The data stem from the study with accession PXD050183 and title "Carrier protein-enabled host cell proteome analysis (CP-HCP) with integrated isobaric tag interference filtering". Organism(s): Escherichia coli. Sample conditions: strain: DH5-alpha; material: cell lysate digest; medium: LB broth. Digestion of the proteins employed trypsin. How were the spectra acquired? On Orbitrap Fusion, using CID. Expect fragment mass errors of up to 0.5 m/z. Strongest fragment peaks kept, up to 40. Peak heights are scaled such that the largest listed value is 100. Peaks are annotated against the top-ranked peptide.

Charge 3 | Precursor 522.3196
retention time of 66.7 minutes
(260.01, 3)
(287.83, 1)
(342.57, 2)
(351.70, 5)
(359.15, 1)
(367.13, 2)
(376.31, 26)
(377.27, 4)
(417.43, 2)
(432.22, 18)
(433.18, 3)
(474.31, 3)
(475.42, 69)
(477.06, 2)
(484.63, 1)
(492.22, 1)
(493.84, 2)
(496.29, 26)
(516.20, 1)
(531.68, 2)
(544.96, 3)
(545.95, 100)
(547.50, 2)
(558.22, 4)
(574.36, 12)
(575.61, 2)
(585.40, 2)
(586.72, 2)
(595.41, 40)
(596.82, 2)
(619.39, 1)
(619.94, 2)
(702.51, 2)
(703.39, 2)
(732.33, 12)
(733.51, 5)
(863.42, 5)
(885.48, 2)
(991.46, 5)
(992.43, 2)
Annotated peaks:
351.70,y4++
367.13,b5++
376.31,y1
377.27,y1 isotope
417.43,y5++
432.22,b6++
475.42,y2
496.29,b7++
545.95,b8++
574.36,y3
595.41,b9++
702.51,y4
732.33,b5
733.51,b5 isotope
863.42,b6
991.46,b7
992.43,b7 isotope
Likeliest peptide: (+229.16)-ANIGFMQVVK(+229.16)
Assignment confidence: firm
Modifications: a TMT 6/10/11-plex tag on the N-terminus and a TMT 6/10/11-plex tag on K10
Mass error: +10.0 ppm
Intensity explained: 88%
Protein: Diaminopimelate epimerase (dapF, P0A6K2)
Position in protein: 189-198
Order taken from the database: A1-F5